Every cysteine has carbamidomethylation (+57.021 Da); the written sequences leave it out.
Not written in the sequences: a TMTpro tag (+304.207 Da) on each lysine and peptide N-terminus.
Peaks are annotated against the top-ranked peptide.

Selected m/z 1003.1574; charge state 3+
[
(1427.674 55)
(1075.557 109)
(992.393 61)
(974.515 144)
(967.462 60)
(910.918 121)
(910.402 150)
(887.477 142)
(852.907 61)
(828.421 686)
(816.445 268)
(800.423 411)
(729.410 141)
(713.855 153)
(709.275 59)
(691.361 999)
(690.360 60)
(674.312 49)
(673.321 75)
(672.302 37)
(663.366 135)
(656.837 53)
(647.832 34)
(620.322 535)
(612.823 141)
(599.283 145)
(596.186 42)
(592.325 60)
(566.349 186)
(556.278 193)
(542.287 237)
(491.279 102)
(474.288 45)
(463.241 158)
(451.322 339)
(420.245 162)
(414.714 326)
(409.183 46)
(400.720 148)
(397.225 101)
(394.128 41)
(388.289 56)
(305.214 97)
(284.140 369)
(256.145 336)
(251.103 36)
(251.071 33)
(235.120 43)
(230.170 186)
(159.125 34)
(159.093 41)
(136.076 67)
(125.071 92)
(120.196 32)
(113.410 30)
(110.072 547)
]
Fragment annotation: 451.322 (y(1)); 566.349 (y(2)); 729.410 (y(3)); 816.445 (y(4)); 887.477 (y(5)); 974.515 (y(6)); 1075.557 (y(7)); 420.245 (b(1)); 491.279 (b(2)); 620.322 (b(3)); 691.361 (b(4)); 828.421 (b(5)); 414.714 (b(5)^2); 463.241 (b(6)^2); 556.278 (b(7)^2); 612.823 (b(8)^2); 713.855 (b(10)^2); 852.907 (b(12)^2); 910.402 (b(13)^2); 592.325 (a(3)); 663.366 (a(4)); 800.423 (a(5)); 235.120 (internal HP); 251.103 (internal SY); 256.145 (internal PW-CO); 284.140 (internal PW); 394.128 (internal DYD); 397.225 (internal PWL); 409.183 (internal AEAH); 599.283 (internal PWLSD); 110.072 (imm H); 136.076 (imm Y); 159.093 (imm W); 305.214 (whole tag)
Possible sequences: {"DAEAHPWLSDYDDLTSASYDK": 0.99}
Molecular formula: C121[13C]14H197N27[15N]4O46
Calculated monoisotopic mass: 3006.4380 Da
Precursor mass error: +4.1 ppm
Cleavages seen: 18 of 20
Protein match: Peroxisomal targeting signal 1 receptor (Pex5, O09012)
Protein positions: 304-324
Protein's organism: Mus musculus
Precursor neutral mass: 3006.450 Da
Order not fixed by the main ion series: S9-D10, Y11-D12

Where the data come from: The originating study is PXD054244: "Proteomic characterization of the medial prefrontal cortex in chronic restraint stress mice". Organism: Mus musculus. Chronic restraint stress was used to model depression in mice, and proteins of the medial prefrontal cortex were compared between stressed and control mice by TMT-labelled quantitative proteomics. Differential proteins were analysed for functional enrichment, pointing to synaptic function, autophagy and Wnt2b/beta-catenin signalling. Sample details: material: medial prefrontal cortex. Peptides were produced with trypsin as the protease. Note that the instrument was Orbitrap Fusion Lumos.